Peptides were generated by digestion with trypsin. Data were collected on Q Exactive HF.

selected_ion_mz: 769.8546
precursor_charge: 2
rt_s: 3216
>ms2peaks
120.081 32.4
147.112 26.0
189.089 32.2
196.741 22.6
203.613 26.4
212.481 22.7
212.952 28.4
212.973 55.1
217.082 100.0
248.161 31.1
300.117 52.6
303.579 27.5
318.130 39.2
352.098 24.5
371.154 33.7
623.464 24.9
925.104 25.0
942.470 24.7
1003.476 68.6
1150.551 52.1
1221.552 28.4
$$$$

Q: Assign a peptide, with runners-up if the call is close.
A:
* SETAFSNYDYLTK - 99%

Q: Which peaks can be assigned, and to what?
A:
y(1) 147.112
y(2) 248.161
y(8) 1003.476
y(9) 1150.551
b(2) 217.082
b(3) 318.130
b(3)-18 300.117
b(4)-18 371.154
a(2) 189.089
immonium F 120.081